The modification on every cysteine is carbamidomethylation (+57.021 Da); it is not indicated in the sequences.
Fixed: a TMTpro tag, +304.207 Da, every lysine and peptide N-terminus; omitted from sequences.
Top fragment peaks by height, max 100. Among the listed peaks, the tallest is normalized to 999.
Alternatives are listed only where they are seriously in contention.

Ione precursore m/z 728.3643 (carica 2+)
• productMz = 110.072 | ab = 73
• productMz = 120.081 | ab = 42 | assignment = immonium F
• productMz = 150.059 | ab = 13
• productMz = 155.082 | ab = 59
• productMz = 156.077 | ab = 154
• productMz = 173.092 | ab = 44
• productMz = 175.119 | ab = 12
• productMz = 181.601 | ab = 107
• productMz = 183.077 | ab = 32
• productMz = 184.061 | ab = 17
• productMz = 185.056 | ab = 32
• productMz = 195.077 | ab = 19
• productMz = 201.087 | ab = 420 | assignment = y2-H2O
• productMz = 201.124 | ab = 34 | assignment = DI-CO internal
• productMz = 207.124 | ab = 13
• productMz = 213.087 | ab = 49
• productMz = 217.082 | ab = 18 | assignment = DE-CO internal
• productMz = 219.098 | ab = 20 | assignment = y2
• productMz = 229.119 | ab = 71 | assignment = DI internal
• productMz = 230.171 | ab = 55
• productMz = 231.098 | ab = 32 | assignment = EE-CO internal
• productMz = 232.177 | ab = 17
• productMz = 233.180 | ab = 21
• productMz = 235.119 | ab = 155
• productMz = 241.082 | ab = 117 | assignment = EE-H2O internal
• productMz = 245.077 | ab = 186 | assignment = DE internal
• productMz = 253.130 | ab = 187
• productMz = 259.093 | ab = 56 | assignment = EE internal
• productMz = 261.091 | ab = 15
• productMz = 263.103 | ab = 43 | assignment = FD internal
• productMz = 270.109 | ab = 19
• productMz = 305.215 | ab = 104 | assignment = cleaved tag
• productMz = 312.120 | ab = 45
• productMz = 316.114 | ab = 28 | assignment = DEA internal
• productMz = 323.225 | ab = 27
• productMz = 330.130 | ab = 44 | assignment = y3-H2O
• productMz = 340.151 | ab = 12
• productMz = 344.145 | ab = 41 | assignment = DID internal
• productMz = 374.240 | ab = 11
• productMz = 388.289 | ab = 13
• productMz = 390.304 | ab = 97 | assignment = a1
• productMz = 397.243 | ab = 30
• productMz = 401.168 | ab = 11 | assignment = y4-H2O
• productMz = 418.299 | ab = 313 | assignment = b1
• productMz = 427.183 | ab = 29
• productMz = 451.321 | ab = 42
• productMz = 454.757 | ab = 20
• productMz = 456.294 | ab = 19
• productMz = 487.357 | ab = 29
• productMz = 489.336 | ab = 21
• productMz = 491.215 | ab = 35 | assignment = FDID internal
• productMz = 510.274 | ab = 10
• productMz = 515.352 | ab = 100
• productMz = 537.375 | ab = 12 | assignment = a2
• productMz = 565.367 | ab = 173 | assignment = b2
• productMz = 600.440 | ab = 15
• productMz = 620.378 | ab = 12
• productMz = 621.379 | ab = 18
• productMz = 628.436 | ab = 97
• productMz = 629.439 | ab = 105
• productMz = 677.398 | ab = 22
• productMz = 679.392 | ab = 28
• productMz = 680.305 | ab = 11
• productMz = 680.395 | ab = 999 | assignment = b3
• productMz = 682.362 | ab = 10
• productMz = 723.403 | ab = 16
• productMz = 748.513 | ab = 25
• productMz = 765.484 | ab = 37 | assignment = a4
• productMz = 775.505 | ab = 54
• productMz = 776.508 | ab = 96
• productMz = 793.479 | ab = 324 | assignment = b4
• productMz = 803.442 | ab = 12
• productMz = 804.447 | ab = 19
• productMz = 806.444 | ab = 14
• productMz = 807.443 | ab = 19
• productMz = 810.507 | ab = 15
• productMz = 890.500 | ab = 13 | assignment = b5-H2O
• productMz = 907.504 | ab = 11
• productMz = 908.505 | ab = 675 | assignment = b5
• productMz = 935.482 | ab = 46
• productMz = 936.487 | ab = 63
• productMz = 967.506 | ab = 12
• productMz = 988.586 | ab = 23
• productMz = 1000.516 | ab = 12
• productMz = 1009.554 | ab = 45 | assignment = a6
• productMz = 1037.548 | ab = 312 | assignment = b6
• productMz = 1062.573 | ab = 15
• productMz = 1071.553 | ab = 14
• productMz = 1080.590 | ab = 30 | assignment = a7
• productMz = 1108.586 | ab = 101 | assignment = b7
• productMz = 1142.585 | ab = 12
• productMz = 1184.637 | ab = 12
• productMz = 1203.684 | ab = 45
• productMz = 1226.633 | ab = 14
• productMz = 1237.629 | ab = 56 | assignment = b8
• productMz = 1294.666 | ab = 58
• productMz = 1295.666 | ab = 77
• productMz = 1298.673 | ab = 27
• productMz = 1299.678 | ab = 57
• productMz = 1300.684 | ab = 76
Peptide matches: {"IFDIDEAEEA": "firm, 99%"}
Elemental formula: C58[13C]7H99N11[15N]2O24 | Precursor mass error: +2.7 ppm | Cleavages seen: 8 of 9 | Organism: Mus musculus | Neutral mass: 1454.714 Da | Residues whose order the peaks leave open: E9-A10

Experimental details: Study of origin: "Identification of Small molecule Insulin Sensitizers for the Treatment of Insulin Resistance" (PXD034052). The sample material stems from Mus musculus. Experimental condition: multiplex: pooled TMTpro-16plex channels of mixed experimental conditions. Protein cleavage by trypsin. The instrument in this experiment was Orbitrap Eclipse; ions were fragmented by HCD.